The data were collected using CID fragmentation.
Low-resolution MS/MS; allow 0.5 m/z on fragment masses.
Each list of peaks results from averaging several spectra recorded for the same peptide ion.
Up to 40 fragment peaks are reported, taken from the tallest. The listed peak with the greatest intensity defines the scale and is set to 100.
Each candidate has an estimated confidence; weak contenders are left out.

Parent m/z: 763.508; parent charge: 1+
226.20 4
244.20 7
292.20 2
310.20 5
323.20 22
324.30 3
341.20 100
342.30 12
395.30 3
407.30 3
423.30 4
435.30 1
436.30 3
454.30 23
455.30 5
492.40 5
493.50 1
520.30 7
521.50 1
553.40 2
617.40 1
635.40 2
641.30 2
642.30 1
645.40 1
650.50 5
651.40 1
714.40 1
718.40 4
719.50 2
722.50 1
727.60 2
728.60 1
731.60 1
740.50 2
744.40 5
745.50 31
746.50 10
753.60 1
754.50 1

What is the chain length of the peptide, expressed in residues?
Length: 7 residues.

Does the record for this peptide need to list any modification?
No, none.

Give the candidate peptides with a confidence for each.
{"LPVLPPK": 0.99}

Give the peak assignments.
  341.20 y3
  745.50 precursor-H2O
  454.30 y4
  323.20 y3-H2O
  520.30 b5
  455.30 y4 M+1
  423.30 b4
  226.20 y2-H2O

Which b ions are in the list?
b4 and b5.

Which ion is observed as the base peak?
The peak at m/z 341.20 comes from y3, that is, the last 3 residues (PPK), charge 1+.

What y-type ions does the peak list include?
y3 and y4.

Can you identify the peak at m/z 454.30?
The ion at m/z 454.30 is y4, corresponding to the last 4 residues (LPPK), charge 1+.